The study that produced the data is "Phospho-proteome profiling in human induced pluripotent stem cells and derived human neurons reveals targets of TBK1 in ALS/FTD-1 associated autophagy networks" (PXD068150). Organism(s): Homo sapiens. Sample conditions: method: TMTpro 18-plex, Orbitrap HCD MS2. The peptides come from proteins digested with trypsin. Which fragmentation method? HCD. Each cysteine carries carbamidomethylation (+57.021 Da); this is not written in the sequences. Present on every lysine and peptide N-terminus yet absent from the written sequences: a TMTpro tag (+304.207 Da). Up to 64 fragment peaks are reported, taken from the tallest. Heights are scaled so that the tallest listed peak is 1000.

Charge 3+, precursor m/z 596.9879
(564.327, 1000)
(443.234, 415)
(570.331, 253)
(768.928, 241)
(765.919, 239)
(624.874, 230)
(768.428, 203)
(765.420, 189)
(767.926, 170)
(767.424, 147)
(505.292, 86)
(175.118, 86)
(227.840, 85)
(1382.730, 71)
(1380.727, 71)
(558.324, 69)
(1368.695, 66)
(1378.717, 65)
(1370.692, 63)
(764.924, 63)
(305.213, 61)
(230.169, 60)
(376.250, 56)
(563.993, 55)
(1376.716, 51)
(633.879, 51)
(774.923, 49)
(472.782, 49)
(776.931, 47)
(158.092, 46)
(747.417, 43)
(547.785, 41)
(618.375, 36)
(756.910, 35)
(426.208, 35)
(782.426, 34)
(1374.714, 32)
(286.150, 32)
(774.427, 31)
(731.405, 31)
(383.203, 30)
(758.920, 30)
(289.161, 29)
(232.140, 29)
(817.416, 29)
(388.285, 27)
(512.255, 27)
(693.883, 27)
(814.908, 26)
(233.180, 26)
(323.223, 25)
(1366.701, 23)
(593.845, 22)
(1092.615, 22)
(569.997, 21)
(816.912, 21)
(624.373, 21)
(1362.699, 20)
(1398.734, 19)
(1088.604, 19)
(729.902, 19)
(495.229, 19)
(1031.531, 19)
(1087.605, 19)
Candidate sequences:
- AEIEKS[Phospho]PGGGR: 0.99
Modifications: phosphorylation on S6
Elemental formula: C61[13C]14H128N17[15N]4O26P
Error: -0.5 ppm
Matched intensity: 43%
Bonds covered: 8 of 10
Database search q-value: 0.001
Taxon: Homo sapiens
Measured neutral mass: 1787.942 Da
Stretches of unproven order: K5-S6, P7-G8
Peak identities: y1-17 at 158.092, y1 at 175.118, y2 at 232.140, y3 at 289.161, whole tag at 305.213, b1 at 376.250, y5-17 at 426.208, y5 at 443.234, y7-98(2+) at 472.782, b2 at 505.292, y6-98 at 512.255, prec-98(3+) at 564.327, y9-98(2+) at 593.845, b3 at 618.375, b6-98(2+) at 624.874, b4 at 747.417